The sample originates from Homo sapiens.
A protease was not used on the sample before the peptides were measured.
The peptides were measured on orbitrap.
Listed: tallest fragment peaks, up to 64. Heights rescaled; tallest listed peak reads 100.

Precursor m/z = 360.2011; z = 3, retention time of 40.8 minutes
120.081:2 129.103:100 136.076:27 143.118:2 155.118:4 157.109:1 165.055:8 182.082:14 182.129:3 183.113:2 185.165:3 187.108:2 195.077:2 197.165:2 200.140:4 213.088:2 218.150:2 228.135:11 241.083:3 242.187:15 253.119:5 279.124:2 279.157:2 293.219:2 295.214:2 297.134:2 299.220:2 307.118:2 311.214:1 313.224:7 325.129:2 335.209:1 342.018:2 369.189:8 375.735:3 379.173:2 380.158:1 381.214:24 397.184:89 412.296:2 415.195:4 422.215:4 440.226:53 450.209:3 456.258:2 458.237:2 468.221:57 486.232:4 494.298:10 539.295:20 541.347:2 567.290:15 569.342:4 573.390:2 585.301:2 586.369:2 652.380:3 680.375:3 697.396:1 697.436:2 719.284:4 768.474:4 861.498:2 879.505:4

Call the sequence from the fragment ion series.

Precursor record: m/z 360.2011 | charge 3+ | neutral mass 1077.581 Da.

The y ladder begins at 19.018 (water plus a proton) and is read from the C-terminus:
y1 182.082: +163.064 = Y
y2 253.119: +71.037 = A
y3 381.214: +128.095 = K
y4 494.298: +113.084 = L/I
Step from the final y ion to the whole peptide (MH+): 584.29 = residues left unassigned

Take a proton (1.007) as the start and read the b series from the N-terminus:
b ion 415.195: +414.188 = residues left unassigned
b ion 486.232: +71.037 = A
b ion 585.301: +99.069 = V

What the steps support is [414.188 Da]AVLKAY; they leave the rest open. Mass does not tell L from I, so L stands for either.

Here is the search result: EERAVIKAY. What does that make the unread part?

Gap 414.188 -> EER (414.186)
Total: 1077.582 Da calculated, 1077.581 Da from the precursor.

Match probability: 99%
Fragment ions: 136.076 = imm Y | 182.082 = y1 | 200.140 = KA internal | 241.083 = b2-H2O | 242.187 = IK internal | 253.119 = y2 | 313.224 = IKA internal | 381.214 = y3 | 397.184 = b3-H2O | 412.296 = AVIK internal | 415.195 = b3 | 456.258 = ERAV internal | 458.237 = a4 | 468.221 = b4-H2O | 486.232 = b4 | 494.298 = y4 | 567.290 = b5-H2O | 585.301 = b5 | 680.375 = b6-H2O | 879.505 = b8-H2O